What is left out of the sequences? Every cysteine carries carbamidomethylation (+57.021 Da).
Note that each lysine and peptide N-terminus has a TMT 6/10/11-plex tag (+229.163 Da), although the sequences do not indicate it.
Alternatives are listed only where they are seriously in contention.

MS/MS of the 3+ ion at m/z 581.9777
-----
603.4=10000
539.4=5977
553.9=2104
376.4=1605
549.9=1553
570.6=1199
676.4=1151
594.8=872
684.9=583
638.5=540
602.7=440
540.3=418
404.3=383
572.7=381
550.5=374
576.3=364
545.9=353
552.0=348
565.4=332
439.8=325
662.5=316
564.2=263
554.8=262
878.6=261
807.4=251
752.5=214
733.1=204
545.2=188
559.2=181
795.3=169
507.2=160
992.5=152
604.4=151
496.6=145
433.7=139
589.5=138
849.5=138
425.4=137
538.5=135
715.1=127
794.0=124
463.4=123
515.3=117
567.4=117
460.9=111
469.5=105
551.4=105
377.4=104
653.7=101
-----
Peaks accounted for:
y1 +K: 376.4
y2 +Y: 539.4
y3 +V: 638.5
y4 +N: 752.5
b4: 676.4
b5 +M: 807.4
b5++: 404.3
b6 +A: 878.6
b6++: 439.8
b7 +N: 992.5
b8++ +N: 553.9
b9++ +V: 603.4
y1 M+1: 377.4
y2 M+1: 540.3
Candidate sequences:
* EAM[+15.9949]VMANNVYK | 0.95
Theoretical neutral mass: 1742.9101 Da
Bonds covered: 7 of 10
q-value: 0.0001
Taxon: Homo sapiens

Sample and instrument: Sample species: Homo sapiens. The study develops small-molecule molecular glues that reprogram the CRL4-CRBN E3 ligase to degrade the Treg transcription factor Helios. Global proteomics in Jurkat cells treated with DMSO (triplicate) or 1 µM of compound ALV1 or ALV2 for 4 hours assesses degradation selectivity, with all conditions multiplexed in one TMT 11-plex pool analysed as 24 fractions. Sample details: run type: fraction series; strain: Jurkat; material: cells; health: T-cell acute lymphoblastic leukemia cell line; time: 4 hours; tmt channels: vehicle (DMSO) x3, ALV1 1 µM, ALV2 1 µM; fraction: 17. Proteolytic enzyme: trypsin. The peptide ions were fragmented by CID; the mass spectrometer was Orbitrap Fusion Lumos. Expect fragment mass errors of up to 0.5 m/z.